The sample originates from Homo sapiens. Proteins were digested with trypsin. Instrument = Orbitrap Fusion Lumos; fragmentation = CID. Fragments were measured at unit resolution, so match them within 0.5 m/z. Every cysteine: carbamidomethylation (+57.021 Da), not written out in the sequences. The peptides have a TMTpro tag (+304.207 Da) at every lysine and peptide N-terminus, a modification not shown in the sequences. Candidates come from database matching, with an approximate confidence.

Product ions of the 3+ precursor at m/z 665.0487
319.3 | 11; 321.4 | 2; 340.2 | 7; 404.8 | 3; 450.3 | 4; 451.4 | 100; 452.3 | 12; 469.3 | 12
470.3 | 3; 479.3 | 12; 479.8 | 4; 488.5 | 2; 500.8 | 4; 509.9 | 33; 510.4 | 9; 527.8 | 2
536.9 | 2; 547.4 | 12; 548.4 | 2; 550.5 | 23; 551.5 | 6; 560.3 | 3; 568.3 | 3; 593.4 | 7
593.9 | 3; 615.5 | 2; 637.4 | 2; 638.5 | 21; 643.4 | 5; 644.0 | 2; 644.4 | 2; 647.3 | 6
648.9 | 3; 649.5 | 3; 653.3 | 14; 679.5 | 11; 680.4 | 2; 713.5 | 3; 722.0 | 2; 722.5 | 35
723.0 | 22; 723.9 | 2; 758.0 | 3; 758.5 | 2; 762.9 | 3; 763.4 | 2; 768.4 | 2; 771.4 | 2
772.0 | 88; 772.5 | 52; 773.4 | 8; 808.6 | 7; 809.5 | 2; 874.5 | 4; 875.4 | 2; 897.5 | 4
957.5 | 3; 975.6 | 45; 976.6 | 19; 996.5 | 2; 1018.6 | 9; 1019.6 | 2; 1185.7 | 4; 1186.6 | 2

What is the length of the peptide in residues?
It has 12 residues.

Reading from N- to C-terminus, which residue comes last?
Residue: lysine (K).

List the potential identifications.
EIPETTPIEEVK [0.99]

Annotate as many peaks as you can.
404.8 y4 2+, 451.4 y1, 452.3 y1 isotope, 479.3 b6-H2O 2+, 488.5 b6 2+, 509.9 y6 2+, 527.8 b7-H2O 2+, 547.4 b2, 548.4 b2 isotope, 550.5 y2, 560.3 y7 2+, 593.4 b8 2+, 648.9 b9-H2O 2+, 679.5 y3, 680.4 y3 isotope, 713.5 b10-H2O 2+, 722.5 b10 2+, 762.9 b11-H2O 2+, 772.0 b11 2+, 808.6 y4, 809.5 y4 isotope, 874.5 b5, 875.4 b5 isotope, 957.5 b6-H2O, 975.6 b6, 976.6 b6 isotope, 1018.6 y6, 1019.6 y6 isotope, 1185.7 b8, 1186.6 b8 isotope

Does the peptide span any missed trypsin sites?
No missed sites.